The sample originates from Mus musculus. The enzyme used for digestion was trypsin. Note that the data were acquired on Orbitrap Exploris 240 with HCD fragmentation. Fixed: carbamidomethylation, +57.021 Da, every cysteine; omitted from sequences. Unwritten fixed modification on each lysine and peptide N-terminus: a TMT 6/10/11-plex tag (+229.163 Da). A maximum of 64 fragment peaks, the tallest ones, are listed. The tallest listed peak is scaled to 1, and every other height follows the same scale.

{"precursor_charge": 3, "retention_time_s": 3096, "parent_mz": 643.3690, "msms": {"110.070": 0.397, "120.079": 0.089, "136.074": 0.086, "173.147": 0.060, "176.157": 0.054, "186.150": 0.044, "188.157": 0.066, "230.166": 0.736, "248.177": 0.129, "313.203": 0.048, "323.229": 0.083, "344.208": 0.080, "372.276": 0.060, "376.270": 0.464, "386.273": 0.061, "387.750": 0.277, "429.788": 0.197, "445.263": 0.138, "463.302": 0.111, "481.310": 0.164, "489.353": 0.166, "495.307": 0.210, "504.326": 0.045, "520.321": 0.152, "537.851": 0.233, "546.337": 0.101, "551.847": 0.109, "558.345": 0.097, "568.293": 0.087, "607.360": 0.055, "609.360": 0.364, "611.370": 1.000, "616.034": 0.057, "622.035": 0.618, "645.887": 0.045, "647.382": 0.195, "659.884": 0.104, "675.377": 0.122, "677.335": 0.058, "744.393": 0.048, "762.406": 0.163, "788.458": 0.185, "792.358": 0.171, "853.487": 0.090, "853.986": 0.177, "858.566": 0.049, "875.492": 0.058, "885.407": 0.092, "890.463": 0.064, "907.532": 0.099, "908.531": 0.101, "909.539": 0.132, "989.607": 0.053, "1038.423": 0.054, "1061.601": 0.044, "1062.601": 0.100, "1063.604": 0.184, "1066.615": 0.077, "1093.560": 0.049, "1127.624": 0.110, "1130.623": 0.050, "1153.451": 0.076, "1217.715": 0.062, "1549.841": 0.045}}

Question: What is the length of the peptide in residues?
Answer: It contains 11 residues.

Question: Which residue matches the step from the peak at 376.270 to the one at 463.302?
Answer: The observed gap, 87.032, agrees with the residue mass of serine (S), 87.032.

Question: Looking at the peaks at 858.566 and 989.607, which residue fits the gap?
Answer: Gap: 131.041 | Match: methionine (M) | Residue mass: 131.040

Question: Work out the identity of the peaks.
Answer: 376.270 [y1] | 463.302 [y2] | 386.273 [b3 2+] | 858.566 [b4] | 429.788 [b4 2+] | 989.607 [b5] | 495.307 [b5 2+] | 551.847 [b6 2+] | 1217.715 [b7] | 609.360 [b7 2+] | 659.884 [b8 2+] | 546.337 [y3-CH4SO] | 647.382 [y4-CH4SO] | 762.406 [y5-CH4SO] | 875.492 [y6-CH4SO] | 1093.560 [y8-CH4SO] | 622.035 [precursor-CH4SO 3+] | 230.166 [cleaved tag]

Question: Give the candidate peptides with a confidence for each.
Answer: AKLSMIN[+0.9840]TM[+15.9949]SK
Estimated probability: 0.99

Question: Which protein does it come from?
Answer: Endophilin-A1 (Sh3gl2, Q62420), residues 66 to 76.